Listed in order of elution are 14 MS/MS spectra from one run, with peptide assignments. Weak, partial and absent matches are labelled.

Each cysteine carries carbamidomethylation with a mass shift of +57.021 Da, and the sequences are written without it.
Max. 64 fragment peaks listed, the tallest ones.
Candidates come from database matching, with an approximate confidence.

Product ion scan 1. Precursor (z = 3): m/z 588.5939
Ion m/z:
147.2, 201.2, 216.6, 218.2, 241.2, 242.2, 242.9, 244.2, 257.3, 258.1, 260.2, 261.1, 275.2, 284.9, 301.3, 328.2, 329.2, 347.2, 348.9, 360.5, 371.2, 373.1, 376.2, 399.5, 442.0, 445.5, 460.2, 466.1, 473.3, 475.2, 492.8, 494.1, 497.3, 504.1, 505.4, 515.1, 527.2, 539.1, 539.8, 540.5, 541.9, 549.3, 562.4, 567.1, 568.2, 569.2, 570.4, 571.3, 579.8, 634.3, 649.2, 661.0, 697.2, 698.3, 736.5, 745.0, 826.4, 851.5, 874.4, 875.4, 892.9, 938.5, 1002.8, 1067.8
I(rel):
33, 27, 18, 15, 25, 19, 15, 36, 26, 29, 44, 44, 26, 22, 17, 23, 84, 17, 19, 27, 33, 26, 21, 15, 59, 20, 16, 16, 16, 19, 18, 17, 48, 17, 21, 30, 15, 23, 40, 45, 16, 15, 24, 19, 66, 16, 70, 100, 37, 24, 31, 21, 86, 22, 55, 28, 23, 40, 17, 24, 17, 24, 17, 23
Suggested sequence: HSAGSGAEESN[Deamidated]SSSTVQK
Certainty: 0.98
Modifications: deamidation on N11
Error: -0.4 ppm
Measured neutral mass: 1762.760 Da
Fragment ions: y(1)+ 147.2 | y(2)-H2O+ 257.3 | y(2)-NH3+ 258.1 | y(2)+ 275.2 | b(7)++ 284.9 | y(4)+ 475.2 | b(6)+ 497.3 | b(11)++ 515.1 | b(12)-H2O++ 549.3 | y(5)+ 562.4 | b(7)+ 568.2 | b(7)+ M+1 569.2 | y(12)++ 634.3 | y(6)+ 649.2 | b(8)+ 697.2 | b(8)+ M+1 698.3 | y(7)+ 736.5 | b(9)+ 826.4 | y(8)+ 851.5 | y(9)+ 938.5

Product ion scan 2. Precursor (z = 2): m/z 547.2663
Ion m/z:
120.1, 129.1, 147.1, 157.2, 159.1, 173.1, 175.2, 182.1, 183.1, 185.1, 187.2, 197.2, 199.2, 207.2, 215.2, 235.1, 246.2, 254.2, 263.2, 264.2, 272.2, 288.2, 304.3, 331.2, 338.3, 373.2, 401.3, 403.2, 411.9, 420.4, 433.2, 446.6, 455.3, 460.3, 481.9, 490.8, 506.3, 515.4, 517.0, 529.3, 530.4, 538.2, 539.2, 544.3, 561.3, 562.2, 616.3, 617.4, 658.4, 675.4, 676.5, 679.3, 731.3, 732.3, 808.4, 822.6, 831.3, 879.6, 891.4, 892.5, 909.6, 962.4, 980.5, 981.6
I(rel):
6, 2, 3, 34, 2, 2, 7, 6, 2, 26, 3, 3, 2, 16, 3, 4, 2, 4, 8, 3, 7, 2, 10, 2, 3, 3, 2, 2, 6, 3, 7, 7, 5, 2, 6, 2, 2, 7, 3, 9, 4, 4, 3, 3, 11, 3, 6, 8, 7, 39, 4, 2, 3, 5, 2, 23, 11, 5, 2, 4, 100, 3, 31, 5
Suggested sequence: LASFNQEER
Certainty: 0.99
Modifications: none
Error: -1.8 ppm
Measured neutral mass: 1092.518 Da
Peptide ends: one end was not made by the enzyme
Fragment ions: F immonium 120.1 | a(2)+ or y(1)-H2O+ 157.2 | y(1)+ 175.2 | b(2)+ 185.1 | b(3)-H2O+ 254.2 | b(3)+ 272.2 | y(2)+ 304.3 | b(4)-H2O+ 401.3 | y(3)+ 433.2 | y(7)++ 455.3 | y(8)++ 490.8 | b(5)-H2O+ 515.4 | y(4)-NH3+ 544.3 | y(4)+ 561.3 | y(4)+ M+1 562.2 | y(5)-NH3+ 658.4 | y(5)+ 675.4 | y(5)+ M+1 676.5 | y(6)+ 822.6 | y(7)-NH3+ 892.5 | y(7)+ 909.6 | y(8)-H2O+ 962.4 | y(8)+ 980.5 | y(8)+ M+1 981.6

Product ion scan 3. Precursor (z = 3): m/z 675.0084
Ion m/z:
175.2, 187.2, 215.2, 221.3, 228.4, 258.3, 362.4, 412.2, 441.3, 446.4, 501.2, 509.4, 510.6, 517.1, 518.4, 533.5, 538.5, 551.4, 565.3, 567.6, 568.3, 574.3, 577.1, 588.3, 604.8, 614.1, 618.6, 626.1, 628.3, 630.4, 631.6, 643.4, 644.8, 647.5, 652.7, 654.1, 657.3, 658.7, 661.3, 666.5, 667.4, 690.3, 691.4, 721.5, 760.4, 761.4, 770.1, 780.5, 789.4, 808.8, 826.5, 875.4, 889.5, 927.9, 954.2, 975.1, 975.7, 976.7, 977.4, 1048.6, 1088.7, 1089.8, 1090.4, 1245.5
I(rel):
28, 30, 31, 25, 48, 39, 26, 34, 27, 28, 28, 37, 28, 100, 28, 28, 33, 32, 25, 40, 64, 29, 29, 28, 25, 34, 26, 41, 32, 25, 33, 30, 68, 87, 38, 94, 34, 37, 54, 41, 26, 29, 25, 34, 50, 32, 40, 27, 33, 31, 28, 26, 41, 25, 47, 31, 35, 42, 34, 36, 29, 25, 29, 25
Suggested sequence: VQEQVHTLLSQDQAQ[Deamidated]AAR
Certainty: 0.90
Modifications: deamidation on Q15
Error: -4.8 ppm
Measured neutral mass: 2022.003 Da
Fragment ions: y(1)+ 175.2 | b(2)+ or y(2)-H2O+ 228.4 | y(4)+ 446.4 | y(5)+ 517.1 | b(10)++ 568.3 | b(12)++ 690.3 | b(6)+ 721.5 | y(7)+ 760.4 | y(7)+ M+1 761.4 | y(14)++ 770.1 | b(14)-H2O++ 780.5 | b(14)++ 789.4 | b(16)++ 889.5 | b(9)+ 1048.6 | y(10)+ 1088.7 | y(10)+ M+1 1089.8

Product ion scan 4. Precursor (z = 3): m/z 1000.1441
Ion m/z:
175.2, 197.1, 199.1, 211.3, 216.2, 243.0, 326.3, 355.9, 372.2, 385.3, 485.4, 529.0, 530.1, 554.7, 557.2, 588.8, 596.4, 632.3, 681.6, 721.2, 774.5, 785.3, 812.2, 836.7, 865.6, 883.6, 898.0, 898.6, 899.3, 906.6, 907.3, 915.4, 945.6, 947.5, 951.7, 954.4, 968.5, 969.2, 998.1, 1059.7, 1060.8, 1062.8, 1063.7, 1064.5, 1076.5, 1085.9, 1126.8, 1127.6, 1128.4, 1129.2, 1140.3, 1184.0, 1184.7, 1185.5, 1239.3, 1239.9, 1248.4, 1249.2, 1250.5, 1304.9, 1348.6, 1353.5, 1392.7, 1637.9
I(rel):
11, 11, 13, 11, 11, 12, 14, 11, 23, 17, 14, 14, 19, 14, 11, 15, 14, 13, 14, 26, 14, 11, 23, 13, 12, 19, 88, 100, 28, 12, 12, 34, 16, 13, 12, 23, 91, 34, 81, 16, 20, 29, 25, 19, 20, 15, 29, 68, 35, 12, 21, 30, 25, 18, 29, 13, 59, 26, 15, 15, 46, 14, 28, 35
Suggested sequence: NTSSLELEESLPEQ[Deamidated]PETGRQEEELPR
Certainty: 0.35
Next best: NTSSLELEESLPEQPETGRQEEELPR picked at isotope +1 (prob. 0.30); NTSSLELEESLPEQPETGRQ[Deamidated]EEELPR (prob. 0.10)
Measured neutral mass: 2997.410 Da
Fragment ions for the first candidate: y(1)+ 175.2 | b(2)-NH3+ 199.1 | b(2)+ 216.2 | b(4)-H2O+ 372.2 | y(3)+ 385.3 | y(8)++ 529.0 | y(9)++ 557.2 | b(6)+ 632.3 | y(12)++ 721.2 | y(13)++ 785.3 | y(15)++ 898.6 | y(17)++ 998.1 | y(18)++ 1062.8 | y(19)++ 1127.6 | y(20)++ 1184.0 | b(11)-H2O+ 1185.5 | y(21)++ 1248.4 | y(23)++ 1348.6

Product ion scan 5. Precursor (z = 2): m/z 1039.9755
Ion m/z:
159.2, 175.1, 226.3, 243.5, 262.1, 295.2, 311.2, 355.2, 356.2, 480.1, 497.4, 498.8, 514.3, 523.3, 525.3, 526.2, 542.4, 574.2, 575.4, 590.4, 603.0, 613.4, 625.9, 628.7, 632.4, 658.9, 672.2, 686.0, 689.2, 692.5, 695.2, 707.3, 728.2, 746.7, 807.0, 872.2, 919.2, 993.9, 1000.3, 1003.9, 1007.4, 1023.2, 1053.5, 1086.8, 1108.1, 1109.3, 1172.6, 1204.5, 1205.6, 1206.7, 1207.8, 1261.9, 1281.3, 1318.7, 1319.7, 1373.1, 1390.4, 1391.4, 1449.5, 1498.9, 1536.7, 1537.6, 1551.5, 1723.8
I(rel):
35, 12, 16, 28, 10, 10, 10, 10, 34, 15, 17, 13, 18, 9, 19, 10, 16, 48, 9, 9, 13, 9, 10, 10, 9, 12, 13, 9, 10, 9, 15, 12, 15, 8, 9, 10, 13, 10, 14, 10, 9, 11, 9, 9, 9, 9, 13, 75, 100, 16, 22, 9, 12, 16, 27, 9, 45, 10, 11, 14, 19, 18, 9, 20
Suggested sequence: QNLWFANPGGSN[Deamidated]SMPSQSR
Certainty: 0.65
Next best: QNLWFANPGGSNSMPSQ[Deamidated]SR (prob. 0.20)
Localization is not certain.
Measured neutral mass: 2077.936 Da
Fragment ions for the first candidate: W immonium 159.2 | y(1)+ 175.1 | b(2)-NH3+ 226.3 | y(2)+ 262.1 | b(3)+ 356.2 | a(4)+ 514.3 | b(4)-NH3+ 525.3 | b(4)+ 542.4 | y(5)+ 574.2 | b(5)-NH3+ 672.2 | b(5)+ 689.2 | y(17)++ 919.2 | b(11)+ 1172.6 | y(12)+ 1205.6 | y(12)+ M+1 1206.7 | y(13)+ 1319.7 | y(14)+ 1390.4 | y(14)+ M+1 1391.4 | y(16)+ 1723.8

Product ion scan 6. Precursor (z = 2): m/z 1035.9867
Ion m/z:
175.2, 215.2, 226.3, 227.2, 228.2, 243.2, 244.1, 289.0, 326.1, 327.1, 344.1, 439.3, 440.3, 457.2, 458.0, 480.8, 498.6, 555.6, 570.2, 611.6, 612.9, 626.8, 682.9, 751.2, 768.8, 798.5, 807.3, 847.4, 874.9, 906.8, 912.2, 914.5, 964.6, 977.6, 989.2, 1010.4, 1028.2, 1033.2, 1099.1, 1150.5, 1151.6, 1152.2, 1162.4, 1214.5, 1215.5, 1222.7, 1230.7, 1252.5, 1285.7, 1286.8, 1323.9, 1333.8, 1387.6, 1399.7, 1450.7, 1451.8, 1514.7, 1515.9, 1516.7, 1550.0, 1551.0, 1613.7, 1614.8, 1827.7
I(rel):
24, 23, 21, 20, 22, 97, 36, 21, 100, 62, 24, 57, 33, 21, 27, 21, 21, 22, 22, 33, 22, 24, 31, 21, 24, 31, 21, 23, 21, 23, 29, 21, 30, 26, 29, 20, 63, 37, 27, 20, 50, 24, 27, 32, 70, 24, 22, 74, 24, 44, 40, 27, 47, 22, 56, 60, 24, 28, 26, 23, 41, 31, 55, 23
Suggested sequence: NQTLVQTAWNYM[Oxidation]NDSLR picked at isotope +1
Certainty: 0.95
Modifications: oxidation on M12
Measured neutral mass: 2069.959 Da (M+1 peak)
Fragment ions: y(1)+ 175.2 | a(2)+ 215.2 | b(2)+ 243.2 | b(3)-H2O+ 326.1 | b(3)+ 344.1 | b(4)-H2O+ 439.3 | b(4)+ 457.2 | y(6)+ 751.2 | y(13)++ 807.3 | y(7)+ or y(15)++ 914.5 | y(8)-H2O+ 1010.4 | y(8)+ 1028.2 | y(9)+ 1214.5 | y(10)+ 1285.7 | y(12)+ 1514.7 | y(12)+ M+1 1515.9 | y(13)+ 1613.7 | y(15)+ 1827.7

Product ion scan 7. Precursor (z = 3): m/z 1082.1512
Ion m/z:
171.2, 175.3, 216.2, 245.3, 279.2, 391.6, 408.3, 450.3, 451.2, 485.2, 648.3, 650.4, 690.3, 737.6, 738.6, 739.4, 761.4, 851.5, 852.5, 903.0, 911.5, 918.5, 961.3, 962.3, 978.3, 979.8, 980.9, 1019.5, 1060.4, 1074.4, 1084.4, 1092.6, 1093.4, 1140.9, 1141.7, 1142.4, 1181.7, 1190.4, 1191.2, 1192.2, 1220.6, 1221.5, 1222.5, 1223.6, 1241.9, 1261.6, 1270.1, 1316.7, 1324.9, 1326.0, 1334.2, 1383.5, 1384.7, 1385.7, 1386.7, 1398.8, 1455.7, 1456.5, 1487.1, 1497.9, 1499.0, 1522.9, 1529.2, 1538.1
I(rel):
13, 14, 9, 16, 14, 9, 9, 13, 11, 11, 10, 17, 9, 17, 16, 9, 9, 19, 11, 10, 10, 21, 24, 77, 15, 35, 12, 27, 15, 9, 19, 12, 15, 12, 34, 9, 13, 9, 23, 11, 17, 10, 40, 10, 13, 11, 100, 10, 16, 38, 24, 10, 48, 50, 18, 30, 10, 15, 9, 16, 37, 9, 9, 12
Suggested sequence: AVYDEQGTVDEDSPVLTQ[Deamidated]DRDWEAYWR
Certainty: 0.70
Measured neutral mass: 3243.432 Da
Fragment ions: b(2)+ 171.2 | y(1)+ 175.3 | y(18)+++ 761.4 | y(14)++ 918.5 | y(15)++ 962.3 | y(16)++ 1019.5 | y(17)++ 1084.4 | y(18)++ 1141.7 | y(8)+ 1181.7 | b(11)-NH3+ 1190.4 | y(19)++ 1191.2 | y(20)++ 1241.9 | y(21)++ 1270.1 | b(23)-H2O++ 1316.7 | b(23)++ 1326.0 | y(22)++ 1334.2 | y(23)++ 1398.8 | y(24)++ 1456.5 | y(25)++ 1538.1

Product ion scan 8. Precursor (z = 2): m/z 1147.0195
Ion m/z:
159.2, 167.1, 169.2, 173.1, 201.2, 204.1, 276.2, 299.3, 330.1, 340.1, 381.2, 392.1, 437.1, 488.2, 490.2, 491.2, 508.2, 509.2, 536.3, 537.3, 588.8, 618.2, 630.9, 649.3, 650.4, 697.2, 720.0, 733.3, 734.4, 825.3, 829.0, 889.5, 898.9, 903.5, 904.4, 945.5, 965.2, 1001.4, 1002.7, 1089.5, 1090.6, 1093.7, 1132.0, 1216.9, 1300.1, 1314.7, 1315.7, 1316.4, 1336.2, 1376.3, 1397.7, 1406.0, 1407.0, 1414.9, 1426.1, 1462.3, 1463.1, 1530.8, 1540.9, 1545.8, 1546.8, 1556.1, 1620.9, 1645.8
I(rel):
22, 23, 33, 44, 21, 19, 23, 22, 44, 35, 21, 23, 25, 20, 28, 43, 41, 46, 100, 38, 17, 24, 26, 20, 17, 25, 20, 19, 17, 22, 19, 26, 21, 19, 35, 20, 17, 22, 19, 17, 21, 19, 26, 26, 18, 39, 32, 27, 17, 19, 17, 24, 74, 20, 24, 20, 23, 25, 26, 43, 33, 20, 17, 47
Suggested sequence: no reliable match
Measured neutral mass: 2292.024 Da

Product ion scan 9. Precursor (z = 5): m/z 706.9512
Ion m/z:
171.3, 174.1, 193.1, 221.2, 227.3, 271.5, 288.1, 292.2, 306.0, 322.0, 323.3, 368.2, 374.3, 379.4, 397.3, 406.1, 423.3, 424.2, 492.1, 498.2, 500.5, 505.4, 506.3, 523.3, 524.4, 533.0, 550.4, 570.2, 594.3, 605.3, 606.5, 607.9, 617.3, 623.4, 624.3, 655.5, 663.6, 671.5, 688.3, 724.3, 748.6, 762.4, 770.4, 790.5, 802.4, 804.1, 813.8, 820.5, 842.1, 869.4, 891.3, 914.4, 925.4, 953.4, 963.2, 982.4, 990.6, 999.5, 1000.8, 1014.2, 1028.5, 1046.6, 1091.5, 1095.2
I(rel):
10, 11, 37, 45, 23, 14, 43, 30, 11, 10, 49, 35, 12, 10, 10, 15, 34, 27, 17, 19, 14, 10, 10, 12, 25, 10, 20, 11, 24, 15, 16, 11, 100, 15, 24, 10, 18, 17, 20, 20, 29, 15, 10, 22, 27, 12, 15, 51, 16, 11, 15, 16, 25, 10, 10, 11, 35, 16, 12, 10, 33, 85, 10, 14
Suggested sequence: FAHTNVESLVNEYDDNGEGIILFRPSHLTNK picked at isotope +1
Certainty: 0.20
Next best: FAHTNVESLVNEYDDN[Deamidated]GEGIILFRPSHLTNK (prob. 0.10); FAHTN[Deamidated]VESLVNEYDDNGEGIILFRPSHLTNK (prob. 0.05)
Measured neutral mass: 3529.720 Da (M+1 peak)
Fragment ions for the first candidate: b(9)++ 500.5 | y(11)++ 663.6 | b(12)++ 671.5 | y(13)++ 748.6 | b(8)-NH3+ 869.4 | b(17)++ 953.4 | b(9)-NH3+ 982.4 | b(9)+ 999.5 | b(19)++ 1046.6 | y(19)++ 1095.2

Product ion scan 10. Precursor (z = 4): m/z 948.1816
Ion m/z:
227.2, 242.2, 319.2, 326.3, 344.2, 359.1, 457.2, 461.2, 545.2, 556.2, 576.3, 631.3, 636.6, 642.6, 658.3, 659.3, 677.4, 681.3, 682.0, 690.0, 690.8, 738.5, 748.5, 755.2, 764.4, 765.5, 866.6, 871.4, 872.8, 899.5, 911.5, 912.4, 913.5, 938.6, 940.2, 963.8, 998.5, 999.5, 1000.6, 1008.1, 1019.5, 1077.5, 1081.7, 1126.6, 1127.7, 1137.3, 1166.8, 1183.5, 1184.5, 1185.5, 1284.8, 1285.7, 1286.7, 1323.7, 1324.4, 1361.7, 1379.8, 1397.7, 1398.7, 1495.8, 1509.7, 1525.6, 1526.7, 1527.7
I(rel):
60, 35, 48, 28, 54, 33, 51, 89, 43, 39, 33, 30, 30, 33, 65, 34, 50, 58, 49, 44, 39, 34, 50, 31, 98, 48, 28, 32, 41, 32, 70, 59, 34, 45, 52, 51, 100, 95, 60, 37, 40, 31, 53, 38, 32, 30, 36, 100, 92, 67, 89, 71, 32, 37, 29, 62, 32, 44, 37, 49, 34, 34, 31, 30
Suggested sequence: S[Phospho]TSTPNVHMVSTTAPMDSNLIQLTGQSFSTDAAGSR
Certainty: 0.20
Next best: STST[Phospho]PNVHMVSTTAPMDSNLIQLTGQSFSTDAAGSR (prob. 0.20); STS[Phospho]TPNVHMVSTTAPMDSNLIQLTGQSFSTDAAGSR (prob. 0.20); STSTPNVHMVS[Phospho]TTAPMDSNLIQLTGQSFSTDAAGSR (prob. 0.05)
Localization is not certain.
Measured neutral mass: 3788.697 Da
Fragment ions for the first candidate: y(3)+ 319.2 | b(4)+ 457.2 | y(5)+ 461.2 | y(6)+ 576.3 | y(7)+ 677.4 | y(8)+ 764.4 | y(8)+ M+1 765.5 | y(9)+ 911.5 | y(10)+ 998.5 | y(11)+ 1126.6 | y(11)+ M+1 1127.7 | y(12)+ 1183.5 | y(12)+ M+1 1184.5 | y(13)+ 1284.8 | y(13)+ M+1 1285.7 | b(25)-NH3++ 1324.4 | y(14)+ 1397.7 | y(14)+ M+1 1398.7 | y(15)+ 1525.6 | y(15)+ M+1 1526.7

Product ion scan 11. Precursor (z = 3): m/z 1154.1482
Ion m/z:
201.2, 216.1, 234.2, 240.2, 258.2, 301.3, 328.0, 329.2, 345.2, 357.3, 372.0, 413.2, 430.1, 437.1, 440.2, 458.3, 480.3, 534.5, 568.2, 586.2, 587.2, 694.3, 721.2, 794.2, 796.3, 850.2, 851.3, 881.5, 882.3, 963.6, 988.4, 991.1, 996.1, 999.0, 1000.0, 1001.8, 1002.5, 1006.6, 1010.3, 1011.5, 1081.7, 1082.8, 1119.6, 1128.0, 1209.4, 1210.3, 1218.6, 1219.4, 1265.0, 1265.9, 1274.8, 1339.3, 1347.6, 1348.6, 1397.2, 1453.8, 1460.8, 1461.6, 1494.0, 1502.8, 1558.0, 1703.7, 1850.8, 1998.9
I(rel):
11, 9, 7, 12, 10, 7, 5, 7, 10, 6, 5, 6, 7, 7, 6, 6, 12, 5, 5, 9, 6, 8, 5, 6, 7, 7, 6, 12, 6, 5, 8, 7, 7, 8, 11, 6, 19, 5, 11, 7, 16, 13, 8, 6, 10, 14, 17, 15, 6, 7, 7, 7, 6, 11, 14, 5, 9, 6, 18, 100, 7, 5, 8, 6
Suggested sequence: LSGAEPDDEEYQ[Deamidated]EFEEMLEHAESAQDFASR
Certainty: 0.60
Next best: LSGAEPDDEEYQEFEEMLEHAESAQDFASR picked at isotope +1 (prob. 0.30)
A deamidated peptide is hard to tell from a heavier isotope of the unmodified one.
Measured neutral mass: 3459.423 Da
Fragment ions for the first candidate: b(2)+ 201.2 | b(3)-H2O+ 240.2 | b(3)+ 258.2 | a(4)+ 301.3 | b(4)+ 329.2 | b(5)-H2O+ 440.2 | b(5)+ 458.3 | y(4)+ 480.3 | y(8)+ 881.5 | y(8)+ M+1 882.3 | y(17)++ 999.0 | y(25)+++ 1001.8 | y(10)+ or y(28)-H2O+++ 1081.7 | y(19)++ 1128.0 | y(20)++ 1209.4 | y(11)+ 1218.6 | y(11)+ M+1 1219.4 | y(12)+ 1347.6 | y(24)++ 1453.8 | y(13)+ 1460.8 | y(13)+ M+1 1461.6

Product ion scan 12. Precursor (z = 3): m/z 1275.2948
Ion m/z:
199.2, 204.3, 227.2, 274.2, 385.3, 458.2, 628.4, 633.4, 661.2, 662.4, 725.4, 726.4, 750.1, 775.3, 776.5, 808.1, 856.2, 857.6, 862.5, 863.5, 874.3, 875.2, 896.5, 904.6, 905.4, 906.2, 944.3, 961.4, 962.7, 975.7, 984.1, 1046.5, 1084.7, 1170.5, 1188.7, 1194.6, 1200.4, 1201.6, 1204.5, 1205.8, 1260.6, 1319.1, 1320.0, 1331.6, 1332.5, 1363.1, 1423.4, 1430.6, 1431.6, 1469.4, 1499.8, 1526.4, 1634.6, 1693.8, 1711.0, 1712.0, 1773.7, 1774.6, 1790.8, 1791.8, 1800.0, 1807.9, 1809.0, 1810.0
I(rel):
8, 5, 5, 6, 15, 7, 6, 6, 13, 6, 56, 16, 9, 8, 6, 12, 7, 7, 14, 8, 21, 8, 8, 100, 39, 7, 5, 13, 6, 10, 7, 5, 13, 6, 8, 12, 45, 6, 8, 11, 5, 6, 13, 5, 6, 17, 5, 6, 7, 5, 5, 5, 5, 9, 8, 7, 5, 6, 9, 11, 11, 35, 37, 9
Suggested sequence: LLPN[Deamidated]GDYLNVSPSDAVTTGTPPDFFSAALHPGGEPLR
Certainty: 0.25
Next best: LLPNGDYLN[Deamidated]VSPSDAVTTGTPPDFFSAALHPGGEPLR (prob. 0.10)
Localization is not certain.
Measured neutral mass: 3822.863 Da
Fragment ions for the first candidate: a(2)+ 199.2 | b(2)+ 227.2 | y(3)+ 385.3 | y(6)+ 628.4 | y(7)+ 725.4 | y(7)+ M+1 726.4 | y(14)++ 750.1 | y(16)++ 856.2 | y(8)+ 862.5 | y(8)+ M+1 863.5 | y(17)++ 904.6 | y(9)+ 975.7 | y(10)+ 1046.5 | y(21)++ 1084.7 | b(11)-NH3+ 1170.5 | y(12)+ 1204.5 | y(26)++ 1319.1 | y(27)++ 1363.1 | y(29)++ 1469.4 | y(33)++ or y(16)-NH3+ 1693.8 | y(16)+ 1711.0 | y(16)+ M+1 1712.0 | y(17)+ 1807.9 | y(17)+ M+1 1809.0

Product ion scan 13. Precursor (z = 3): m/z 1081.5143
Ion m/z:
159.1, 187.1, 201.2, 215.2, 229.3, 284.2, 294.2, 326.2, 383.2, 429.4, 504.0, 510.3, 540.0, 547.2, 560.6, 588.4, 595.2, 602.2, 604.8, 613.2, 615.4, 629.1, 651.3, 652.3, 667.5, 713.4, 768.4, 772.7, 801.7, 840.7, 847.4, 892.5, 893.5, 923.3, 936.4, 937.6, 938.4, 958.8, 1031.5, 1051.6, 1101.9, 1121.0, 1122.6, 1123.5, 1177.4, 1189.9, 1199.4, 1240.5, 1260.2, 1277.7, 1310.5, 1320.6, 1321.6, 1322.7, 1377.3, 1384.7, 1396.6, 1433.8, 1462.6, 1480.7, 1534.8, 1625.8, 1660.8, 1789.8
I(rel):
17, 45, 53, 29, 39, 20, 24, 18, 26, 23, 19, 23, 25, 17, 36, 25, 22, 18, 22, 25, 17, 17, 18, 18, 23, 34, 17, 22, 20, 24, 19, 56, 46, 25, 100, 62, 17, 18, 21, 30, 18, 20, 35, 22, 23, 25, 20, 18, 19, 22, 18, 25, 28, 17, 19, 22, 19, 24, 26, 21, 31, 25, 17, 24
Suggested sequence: IDPLTLDGLHMLNDPDM[Oxidation]VLADPATEDTFR picked at isotope +1
Certainty: 0.75
Next best: IDPLTLDGLHMLN[Deamidated]DPDM[Oxidation]VLADPATEDTFR (prob. 0.10)
A deamidated peptide is hard to tell from a heavier isotope of the unmodified one.
Measured neutral mass: 3241.521 Da (M+1 peak)
Fragment ions for the first candidate: a(2)+ 201.2 | b(2)+ 229.3 | b(3)+ 326.2 | y(5)+ 667.5 | y(6)+ or b(7)+ 768.4 | y(15)++ 847.4 | y(8)+ 936.4 | y(9)+ 1051.6 | y(10)+ 1122.6 | y(10)+ M+1 1123.5 | b(13)+ 1433.8

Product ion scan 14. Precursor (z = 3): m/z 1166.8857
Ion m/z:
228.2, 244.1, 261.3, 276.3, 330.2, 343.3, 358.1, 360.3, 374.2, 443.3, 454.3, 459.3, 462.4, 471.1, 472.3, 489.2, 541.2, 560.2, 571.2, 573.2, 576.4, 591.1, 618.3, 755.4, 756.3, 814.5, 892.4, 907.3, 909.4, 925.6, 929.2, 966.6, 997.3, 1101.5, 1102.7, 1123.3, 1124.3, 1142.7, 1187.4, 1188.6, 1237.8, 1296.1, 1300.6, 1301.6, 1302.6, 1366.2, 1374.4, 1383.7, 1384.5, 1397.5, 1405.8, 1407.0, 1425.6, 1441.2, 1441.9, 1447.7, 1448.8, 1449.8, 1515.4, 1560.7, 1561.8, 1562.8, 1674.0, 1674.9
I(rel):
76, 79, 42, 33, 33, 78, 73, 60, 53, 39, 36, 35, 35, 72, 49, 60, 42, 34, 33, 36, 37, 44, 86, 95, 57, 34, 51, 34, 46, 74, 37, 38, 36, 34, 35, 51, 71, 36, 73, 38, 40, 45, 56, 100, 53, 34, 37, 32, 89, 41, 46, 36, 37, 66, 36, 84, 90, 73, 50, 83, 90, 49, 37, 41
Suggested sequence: INDQFAGYSQQDSQELLLFLM[Oxidation]DGLHEDLNK picked at isotope +1
Certainty: 0.40
Next best: INDQFAGYSQQ[Deamidated]DSQELLLFLM[Oxidation]DGLHEDLNK (prob. 0.25); INDQFAGYSQ[Deamidated]QDSQELLLFLM[Oxidation]DGLHEDLNK (prob. 0.20); INDQFAGYSQQDSQ[Deamidated]ELLLFLM[Oxidation]DGLHEDLNK (prob. 0.15)
A deamidated peptide is hard to tell from a heavier isotope of the unmodified one.
Measured neutral mass: 3497.635 Da (M+1 peak)
Fragment ions for the first candidate: b(2)+ 228.2 | y(2)+ 261.3 | y(3)+ 374.2 | b(4)+ 471.1 | y(4)+ 489.2 | y(5)+ or b(5)+ 618.3 | y(6)+ 755.4 | y(6)+ M+1 756.3 | b(8)+ 909.4 | y(8)+ 925.6 | y(10)+ 1187.4 | y(10)+ M+1 1188.6 | y(11)+ 1300.6 | y(25)++ or b(25)++ 1441.2 | y(12)+ 1447.7 | y(12)+ M+1 1448.8 | y(13)+ 1560.7 | y(13)+ M+1 1561.8 | y(14)+ 1674.0 | y(14)+ M+1 1674.9

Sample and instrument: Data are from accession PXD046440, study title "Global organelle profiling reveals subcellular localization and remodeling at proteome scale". Species in the dataset: Homo sapiens and Human coronavirus OC43. Protein cleavage by trypsin. Which instrument and fragmentation? Orbitrap Fusion Lumos and HCD. MS2 resolution: low (0.5 m/z tolerance).